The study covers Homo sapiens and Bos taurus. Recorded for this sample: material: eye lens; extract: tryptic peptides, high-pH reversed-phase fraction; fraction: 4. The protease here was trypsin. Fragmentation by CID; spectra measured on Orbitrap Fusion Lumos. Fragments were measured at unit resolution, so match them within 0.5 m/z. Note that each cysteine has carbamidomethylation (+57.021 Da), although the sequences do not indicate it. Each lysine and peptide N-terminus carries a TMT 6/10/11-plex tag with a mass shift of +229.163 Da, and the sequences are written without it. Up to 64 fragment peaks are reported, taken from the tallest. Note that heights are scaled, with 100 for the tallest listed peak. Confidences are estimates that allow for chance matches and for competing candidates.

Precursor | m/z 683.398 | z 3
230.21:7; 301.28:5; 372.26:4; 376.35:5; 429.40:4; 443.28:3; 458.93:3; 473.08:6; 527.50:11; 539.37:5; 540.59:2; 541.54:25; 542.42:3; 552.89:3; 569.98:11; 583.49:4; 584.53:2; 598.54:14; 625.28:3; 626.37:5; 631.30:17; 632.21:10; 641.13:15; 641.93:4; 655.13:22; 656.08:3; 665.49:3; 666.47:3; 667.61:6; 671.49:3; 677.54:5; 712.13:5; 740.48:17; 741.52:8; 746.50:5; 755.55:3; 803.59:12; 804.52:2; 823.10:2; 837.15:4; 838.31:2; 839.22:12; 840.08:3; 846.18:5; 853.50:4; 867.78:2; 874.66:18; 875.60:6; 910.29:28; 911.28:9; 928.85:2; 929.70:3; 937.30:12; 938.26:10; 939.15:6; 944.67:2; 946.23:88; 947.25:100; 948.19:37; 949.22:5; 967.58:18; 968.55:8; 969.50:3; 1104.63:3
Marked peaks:
541.54: b(7)^2
655.13: b(10)^2
967.58: y(8)
874.66: y(14)^2
740.48: y(5)
598.54: b(9)^2
803.59: y(12)^2
839.22: y(13)^2
569.98: b(8)^2
741.52: y(5)+i
968.55: y(8)+i
376.35: y(1)
539.37: y(2)
712.13: b(12)^2
301.28: b(1)
626.37: y(3)
853.50: y(6)
837.15: b(14)^2
372.26: b(2)
1104.63: y(9)
443.28: b(3)
665.49: y(4)-H2O
755.55: b(13)^2
944.67: b(6)
What it could be:
#1 AAAGKSHGGLGGSYK | 0.99
Modifications: only the fixed ones | Molecular formula: C82[13C]12H153N22[15N]3O25 | Share of listed intensity explained: 33% | Protein match: Beta-crystallin B3 (CRYBB3, P19141) | Residues: 11-25 | Precursor neutral mass: 2047.172 Da | Specificity: one end was not made by the enzyme